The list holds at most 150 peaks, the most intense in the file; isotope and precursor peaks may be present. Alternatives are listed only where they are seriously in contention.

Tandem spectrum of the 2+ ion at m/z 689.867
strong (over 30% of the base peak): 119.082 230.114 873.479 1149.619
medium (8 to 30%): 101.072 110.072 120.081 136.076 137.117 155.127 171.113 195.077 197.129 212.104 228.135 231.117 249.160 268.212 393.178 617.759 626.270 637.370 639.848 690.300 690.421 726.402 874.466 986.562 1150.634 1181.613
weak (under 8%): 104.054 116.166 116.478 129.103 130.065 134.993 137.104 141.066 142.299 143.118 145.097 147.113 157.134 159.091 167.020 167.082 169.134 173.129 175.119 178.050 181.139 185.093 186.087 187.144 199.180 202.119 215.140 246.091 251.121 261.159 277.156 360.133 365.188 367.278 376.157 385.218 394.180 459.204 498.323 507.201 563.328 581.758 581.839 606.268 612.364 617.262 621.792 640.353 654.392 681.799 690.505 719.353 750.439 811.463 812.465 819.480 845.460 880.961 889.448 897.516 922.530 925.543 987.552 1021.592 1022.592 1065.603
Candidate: TQYIFNNMVLK[Label:13C(6)15N(2)]
Estimated confidence: 99%
Monoisotopic mass: 1377.7206 Da
Share of listed intensity explained: 45%
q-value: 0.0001
Protein match: Alpha-mannosidase 2 (MAN2A1, Q16706)
Residues: 192-202
Identified fragments: Q immonium at 101.072 | M immonium at 104.054 | F immonium at 120.081 | Y immonium at 136.076 | y1-H2O at 137.117 | y1 at 155.127 | a2 at 202.119 | b2-H2O at 212.104 | b2 at 230.114 | internal MV at 231.117 | internal NM at 246.091 | internal YI-CO at 249.160 | internal IF at 261.159 | y2 at 268.212 | internal YI at 277.156 | internal NNM at 360.133 | y3 at 367.278 | b3 at 393.178 | b3 13C at 394.180 | internal NNMV at 459.204 | y4 at 498.323 | internal FNNM at 507.201 | y5 at 612.364 | y6 at 726.402 | y7 at 873.479 | y8 at 986.562 | y9 at 1149.619

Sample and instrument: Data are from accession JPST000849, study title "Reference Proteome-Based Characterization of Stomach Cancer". Sample source (organism): Homo sapiens. Digestion: trypsin. The instrument in this experiment was Q Exactive; ions were fragmented by HCD.